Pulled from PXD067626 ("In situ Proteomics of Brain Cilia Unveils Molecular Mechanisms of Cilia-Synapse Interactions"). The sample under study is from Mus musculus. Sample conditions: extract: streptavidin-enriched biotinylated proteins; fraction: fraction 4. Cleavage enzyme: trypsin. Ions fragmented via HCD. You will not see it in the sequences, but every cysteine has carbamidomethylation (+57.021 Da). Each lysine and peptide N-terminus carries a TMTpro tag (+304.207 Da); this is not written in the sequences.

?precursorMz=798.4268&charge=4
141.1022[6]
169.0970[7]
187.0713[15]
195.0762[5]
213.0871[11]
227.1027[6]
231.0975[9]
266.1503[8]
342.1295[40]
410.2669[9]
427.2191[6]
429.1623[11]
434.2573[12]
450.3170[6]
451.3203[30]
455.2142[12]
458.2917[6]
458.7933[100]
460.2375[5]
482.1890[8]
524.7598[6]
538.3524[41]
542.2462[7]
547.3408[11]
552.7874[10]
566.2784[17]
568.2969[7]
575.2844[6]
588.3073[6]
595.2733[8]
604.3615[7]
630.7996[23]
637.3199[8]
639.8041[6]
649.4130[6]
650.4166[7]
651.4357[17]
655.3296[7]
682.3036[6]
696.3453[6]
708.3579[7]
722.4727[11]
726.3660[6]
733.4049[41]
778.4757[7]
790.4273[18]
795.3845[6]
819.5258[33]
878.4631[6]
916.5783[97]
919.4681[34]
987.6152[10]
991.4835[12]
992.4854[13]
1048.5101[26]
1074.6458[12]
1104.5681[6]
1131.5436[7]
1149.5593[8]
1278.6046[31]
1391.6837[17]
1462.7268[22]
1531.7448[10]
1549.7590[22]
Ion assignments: 451.32 (y1) | 538.35 (y2) | 651.44 (y3) | 722.47 (y4) | 819.53 (y5) | 410.27 (y5++) | 916.58 (y6) | 458.79 (y6++) | 987.62 (y7) | 1074.65 (y8) | 434.26 (b1) | 547.34 (b2) | 604.36 (b3) | 733.40 (b4) | 790.43 (b5) | 919.47 (b6) | 1048.51 (b7) | 1149.56 (b8) | 1278.60 (b9) | 1391.68 (b10) | 1462.73 (b11) | 1549.76 (b12) | 1131.54 (b8-H2O) | 1531.74 (b12-H2O) | 141.10 (int AP-CO) | 169.10 (int AP) | 187.07 (int GE) | 213.09 (int ET-H2O) | 227.10 (int PE) | 231.10 (int ET) | 266.15 (int APP) | 342.13 (int PED) | 429.16 (int SPED) | 455.21 (int PEDL) | 568.30 (int PEDLL) | 655.33 (int PEDLLS)
Peptide matches:
1) ELGEGEETELASPEDLLSAPPALSK, 99%
Formula: C127[13C]14H230N28[15N]4O50 | Calculated mass: 3189.6790 Da | Explained intensity: 78% | Backbone bonds with an ion: 20 of 24 | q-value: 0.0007 | From protein: Reticulophagy regulator 2 (Retreg2, Q6NS82) | Neutral mass: 3189.678 Da